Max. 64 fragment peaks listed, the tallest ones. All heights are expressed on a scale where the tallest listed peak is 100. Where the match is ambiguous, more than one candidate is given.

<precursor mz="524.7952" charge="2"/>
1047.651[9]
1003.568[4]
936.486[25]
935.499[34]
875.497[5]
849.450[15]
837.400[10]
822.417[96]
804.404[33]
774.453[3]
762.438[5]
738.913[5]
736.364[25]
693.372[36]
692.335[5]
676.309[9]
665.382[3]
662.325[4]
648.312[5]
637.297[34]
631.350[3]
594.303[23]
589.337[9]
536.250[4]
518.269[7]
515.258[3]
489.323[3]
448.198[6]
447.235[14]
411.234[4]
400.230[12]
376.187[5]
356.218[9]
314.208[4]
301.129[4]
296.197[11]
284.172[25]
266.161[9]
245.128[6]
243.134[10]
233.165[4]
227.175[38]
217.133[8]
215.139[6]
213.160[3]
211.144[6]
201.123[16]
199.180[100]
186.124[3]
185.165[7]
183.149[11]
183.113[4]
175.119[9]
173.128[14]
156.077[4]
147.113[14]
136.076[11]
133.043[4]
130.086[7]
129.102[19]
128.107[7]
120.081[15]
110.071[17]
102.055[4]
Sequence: LLEVFYHK
Estimated confidence: 99%
Mods: none; Chemical formula: C52H77N11O12; Precursor error: +0.5 ppm; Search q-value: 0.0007; Neutral mass: 1047.576 Da; Order not fixed by the main ion series: none
Ion assignments: 147.113 y1, 284.172 y2, 447.235 y3, 594.303 y4, 693.372 y5, 822.417 y6, 935.499 y7, 227.175 b2, 356.218 b3, 129.102 y1-H2O, 130.086 y1-NH3, 266.161 y2-H2O, 804.404 y6-H2O, 199.180 a2, 215.139 int LE-CO, 243.134 int LE, 301.129 int YH, 376.187 int EVF, 448.198 int FYH, 102.055 immonium E, 110.071 immonium H, 120.081 immonium F, 136.076 immonium Y

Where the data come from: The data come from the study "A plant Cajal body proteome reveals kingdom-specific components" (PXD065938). Taxon: Nicotiana benthamiana. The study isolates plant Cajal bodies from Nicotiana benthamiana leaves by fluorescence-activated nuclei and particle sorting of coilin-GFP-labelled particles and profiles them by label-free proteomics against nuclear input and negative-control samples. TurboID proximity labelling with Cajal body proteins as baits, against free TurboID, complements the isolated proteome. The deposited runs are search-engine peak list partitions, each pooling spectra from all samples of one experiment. Experimental condition: material: leaf nuclear fractions and isolated Cajal bodies; extract: fluorescence-activated sorted nuclei and particles, crosslink reversed; method: label-free, Orbitrap Exploris 480, top20 HCD; pooled peak list. Digested with trypsin. Note that fragments of known charge are reported as if singly charged.